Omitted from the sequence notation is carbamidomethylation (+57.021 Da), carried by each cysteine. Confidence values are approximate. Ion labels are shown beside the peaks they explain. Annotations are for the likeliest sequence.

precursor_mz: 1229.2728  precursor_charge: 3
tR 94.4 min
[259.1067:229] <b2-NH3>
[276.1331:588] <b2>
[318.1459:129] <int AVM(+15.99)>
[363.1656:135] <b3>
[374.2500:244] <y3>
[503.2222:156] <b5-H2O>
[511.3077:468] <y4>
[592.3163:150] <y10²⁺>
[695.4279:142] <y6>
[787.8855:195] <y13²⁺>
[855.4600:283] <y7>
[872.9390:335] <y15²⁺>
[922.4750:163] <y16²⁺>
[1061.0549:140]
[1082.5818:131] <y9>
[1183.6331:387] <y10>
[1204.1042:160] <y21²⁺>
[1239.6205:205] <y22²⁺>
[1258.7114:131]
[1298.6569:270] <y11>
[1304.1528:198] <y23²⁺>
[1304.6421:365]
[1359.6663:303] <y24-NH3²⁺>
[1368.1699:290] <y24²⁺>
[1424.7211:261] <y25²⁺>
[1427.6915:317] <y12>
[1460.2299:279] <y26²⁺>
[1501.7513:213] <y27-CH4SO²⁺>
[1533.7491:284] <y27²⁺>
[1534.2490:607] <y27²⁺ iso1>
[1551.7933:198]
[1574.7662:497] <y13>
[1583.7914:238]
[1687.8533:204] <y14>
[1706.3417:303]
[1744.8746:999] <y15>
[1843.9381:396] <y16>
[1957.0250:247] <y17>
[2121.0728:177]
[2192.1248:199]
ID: FQSSAVM(+15.99)ALQEASEAYLVGLFEDTNLCAIHAKR [99%]
Formula: C161H253N43O52S2 | Mass error: +1.3 ppm | Bonds covered: 22 of 32 | Measured neutral mass: 3684.797 Da

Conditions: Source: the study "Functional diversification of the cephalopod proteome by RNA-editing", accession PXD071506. Species in the dataset: Homo sapiens and Doryteuthis pealeii. Enzyme: trypsin. Fragment spectra were generated by HCD and measured on Orbitrap Exploris 480.